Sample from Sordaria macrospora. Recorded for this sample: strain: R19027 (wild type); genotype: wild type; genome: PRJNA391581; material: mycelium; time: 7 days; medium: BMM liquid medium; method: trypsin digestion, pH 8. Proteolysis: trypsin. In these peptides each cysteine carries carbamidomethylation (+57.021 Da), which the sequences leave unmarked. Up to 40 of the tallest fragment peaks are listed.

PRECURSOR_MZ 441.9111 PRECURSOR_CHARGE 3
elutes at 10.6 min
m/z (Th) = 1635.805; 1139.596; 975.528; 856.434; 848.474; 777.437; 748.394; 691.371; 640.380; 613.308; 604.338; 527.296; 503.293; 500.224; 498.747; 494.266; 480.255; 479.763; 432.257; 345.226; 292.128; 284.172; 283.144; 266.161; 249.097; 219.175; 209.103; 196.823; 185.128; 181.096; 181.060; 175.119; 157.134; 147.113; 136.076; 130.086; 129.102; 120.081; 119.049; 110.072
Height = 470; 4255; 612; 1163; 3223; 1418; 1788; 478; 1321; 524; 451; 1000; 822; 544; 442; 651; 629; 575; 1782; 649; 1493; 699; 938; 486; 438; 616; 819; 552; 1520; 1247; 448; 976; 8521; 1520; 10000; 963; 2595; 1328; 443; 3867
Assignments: 110.072 = imm. H | 129.102 = y1-H2O+ | 130.086 = y1-NH3+ | 136.076 = imm. Y | 147.113 = y1+ | 157.134 = a2+ | 185.128 = b2+ | 209.103 = internal-AH | 266.161 = y2-H2O+ | 284.172 = y2+ | 292.128 = internal-YQ | 479.763 = y9-H2O++ | 480.255 = y9-NH3++ | 500.224 = internal-YQAH | 527.296 = y5+ | 640.380 = y6+ | 777.437 = y7+ | 848.474 = y8+ | 1139.596 = y10+
Peptide call: ALYQAHLTAAHK [confident, 99%]
Modified residues: none; Calculated monoisotopic mass: 1322.7095 Da; Mass error: +1.5 ppm; Backbone bonds with an ion: 7 of 11; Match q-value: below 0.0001; Protein match: GB1/RHD3-type G domain-containing protein (SEY1, A0A8S8ZF01); Protein's organism: Sordaria macrospora
Probably mixed in: YFQHGSTASGLR [z=3] - 175.119 = y1+ | 345.226 = y3+ | 432.257 = y4+ | 503.293 = y5+ | 604.338 = y6+ | 691.371 = y7+ | 748.394 = y8+